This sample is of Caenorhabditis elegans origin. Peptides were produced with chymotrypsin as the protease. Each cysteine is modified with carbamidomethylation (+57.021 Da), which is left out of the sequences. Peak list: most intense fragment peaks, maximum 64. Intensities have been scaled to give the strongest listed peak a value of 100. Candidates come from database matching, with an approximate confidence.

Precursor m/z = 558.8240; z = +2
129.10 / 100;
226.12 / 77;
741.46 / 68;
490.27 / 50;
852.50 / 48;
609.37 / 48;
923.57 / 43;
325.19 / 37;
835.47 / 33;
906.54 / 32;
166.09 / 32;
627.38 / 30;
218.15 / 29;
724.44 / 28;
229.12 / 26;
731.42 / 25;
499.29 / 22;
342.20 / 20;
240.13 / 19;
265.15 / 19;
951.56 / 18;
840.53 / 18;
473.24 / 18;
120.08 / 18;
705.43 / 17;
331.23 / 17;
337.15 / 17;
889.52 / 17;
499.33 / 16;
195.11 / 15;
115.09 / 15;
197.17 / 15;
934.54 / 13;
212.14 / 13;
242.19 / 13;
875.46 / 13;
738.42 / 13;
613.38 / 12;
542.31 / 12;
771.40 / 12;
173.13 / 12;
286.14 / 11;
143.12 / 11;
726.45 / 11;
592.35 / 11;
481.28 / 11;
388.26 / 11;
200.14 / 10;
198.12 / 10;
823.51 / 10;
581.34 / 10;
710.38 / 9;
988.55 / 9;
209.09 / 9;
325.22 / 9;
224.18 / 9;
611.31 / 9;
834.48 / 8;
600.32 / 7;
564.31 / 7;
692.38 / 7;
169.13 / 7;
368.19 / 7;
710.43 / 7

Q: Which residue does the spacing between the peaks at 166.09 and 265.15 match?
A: For a gap of 99.06, the match is valine (V), with residue mass 99.07.

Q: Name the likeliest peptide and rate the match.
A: KLEKQPQVF
Confidence in the match: firm

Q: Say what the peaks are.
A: 120.08 is immonium F; 166.09 is y1; 224.18 is b2-H2O; 242.19 is b2; 265.15 is y2; 325.19 is int. PQV; 473.24 is y4-NH3; 490.27 is y4; 499.29 is int. LEKQ; 499.33 is b4; 609.37 is b5-H2O; 627.38 is b5; 724.44 is b6; 834.48 is b7-H2O; 835.47 is b7-NH3; 852.50 is b7; 875.46 is y7; 923.57 is a8; 934.54 is b8-NH3; 951.56 is b8; 988.55 is y8

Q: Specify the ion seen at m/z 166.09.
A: At m/z 166.09: y1, corresponding to the last residue (F), charge 1+.

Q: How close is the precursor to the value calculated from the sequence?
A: Expected m/z 558.8242; deviation -0.4 ppm.

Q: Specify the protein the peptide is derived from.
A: Dihydroorotate dehydrogenase (quinone), mitochondrial (dhod-1, O01815), residues 255 to 263.

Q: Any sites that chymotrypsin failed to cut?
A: 1 missed, following L2.